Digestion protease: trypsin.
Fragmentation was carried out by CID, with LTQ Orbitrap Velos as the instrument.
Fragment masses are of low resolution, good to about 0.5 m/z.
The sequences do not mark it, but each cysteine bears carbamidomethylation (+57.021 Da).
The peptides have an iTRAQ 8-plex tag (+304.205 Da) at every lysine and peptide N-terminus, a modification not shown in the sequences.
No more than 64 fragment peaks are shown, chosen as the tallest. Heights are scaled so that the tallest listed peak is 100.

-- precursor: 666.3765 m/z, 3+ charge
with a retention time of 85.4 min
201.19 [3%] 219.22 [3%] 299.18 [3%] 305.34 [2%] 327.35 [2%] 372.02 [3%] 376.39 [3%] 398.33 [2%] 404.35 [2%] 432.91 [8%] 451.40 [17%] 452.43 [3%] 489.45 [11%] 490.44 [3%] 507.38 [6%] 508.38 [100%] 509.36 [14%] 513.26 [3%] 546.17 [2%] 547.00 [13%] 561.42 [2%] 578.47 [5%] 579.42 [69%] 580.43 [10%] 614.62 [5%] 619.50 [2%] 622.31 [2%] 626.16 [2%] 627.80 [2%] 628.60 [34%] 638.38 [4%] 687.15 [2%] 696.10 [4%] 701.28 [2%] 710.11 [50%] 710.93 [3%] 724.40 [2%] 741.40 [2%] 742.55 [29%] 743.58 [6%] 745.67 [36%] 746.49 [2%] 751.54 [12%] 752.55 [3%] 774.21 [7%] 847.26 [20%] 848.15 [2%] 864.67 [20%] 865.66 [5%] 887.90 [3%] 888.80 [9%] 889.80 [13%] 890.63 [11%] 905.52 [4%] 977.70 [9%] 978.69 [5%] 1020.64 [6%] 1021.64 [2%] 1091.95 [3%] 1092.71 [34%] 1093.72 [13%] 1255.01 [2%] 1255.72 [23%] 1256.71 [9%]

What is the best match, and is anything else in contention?
1) GFELLLDYYAGK - very high, 99%

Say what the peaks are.
- 372.02: y4++
- 432.91: b5++
- 451.40: y1+
- 452.43: y1+ isotope
- 489.45: b6++
- 508.38: y2+
- 547.00: b7++
- 561.42: y3-H2O+
- 579.42: y3+
- 580.43: y3+ isotope
- 628.60: b8++
- 638.38: b3+
- 710.11: b9++
- 742.55: y4+
- 743.58: y4+ isotope
- 745.67: b10++
- 751.54: b4+
- 752.55: b4+ isotope
- 774.21: b11++
- 864.67: b5+
- 865.66: b5+ isotope
- 905.52: y5+
- 977.70: b6+
- 978.69: b6+ isotope
- 1020.64: y6+
- 1021.64: y6+ isotope
- 1092.71: b7+
- 1093.72: b7+ isotope
- 1255.72: b8+
- 1256.71: b8+ isotope

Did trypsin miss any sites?
No.

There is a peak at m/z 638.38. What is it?
m/z 638.38 is due to b3+, that is, the first 3 residues (GFE), charge 1+.

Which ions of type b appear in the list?
b3, b4, b5, b6, b7, b8, b9, b10 and b11.